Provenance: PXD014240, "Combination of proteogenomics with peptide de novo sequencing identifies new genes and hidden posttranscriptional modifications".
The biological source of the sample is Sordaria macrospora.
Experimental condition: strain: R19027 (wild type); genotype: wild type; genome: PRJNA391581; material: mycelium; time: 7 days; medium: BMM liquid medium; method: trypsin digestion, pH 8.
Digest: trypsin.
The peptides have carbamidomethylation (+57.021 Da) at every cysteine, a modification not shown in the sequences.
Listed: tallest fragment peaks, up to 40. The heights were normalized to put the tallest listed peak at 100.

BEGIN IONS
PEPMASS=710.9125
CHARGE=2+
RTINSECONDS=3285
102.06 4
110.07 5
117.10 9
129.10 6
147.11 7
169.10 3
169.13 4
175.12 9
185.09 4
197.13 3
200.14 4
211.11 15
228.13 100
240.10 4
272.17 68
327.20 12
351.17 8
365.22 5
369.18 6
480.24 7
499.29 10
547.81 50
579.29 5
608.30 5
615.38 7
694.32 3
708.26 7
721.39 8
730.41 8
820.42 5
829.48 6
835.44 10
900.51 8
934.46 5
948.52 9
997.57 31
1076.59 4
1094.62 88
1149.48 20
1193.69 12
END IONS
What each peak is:
147.11	y1 +K
615.38	y5
730.41	y6 +D
829.48	y7 +V
900.51	y8 +A
997.57	y9 +P
499.29	y9^2
1094.62	y10 +P
547.81	y10^2
1193.69	y11 +V
228.13	b2 +VQ
327.20	b3 +V
129.10	y1-18
211.11	b2-17
200.14	a2
169.10	internal-PA
169.13	internal-VP-28
197.13	internal-VP
365.22	internal-VPPA
480.24	internal-PPAVD
608.30	internal-PPAVDQ
Likeliest peptide: VQVPPAVDQINIK
Match confidence: 0.99
Alternatives: none close
Formula: C64H109N17O19
Error: +1.3 ppm
Order not fixed by the main ion series: V1-Q2, Q9-I12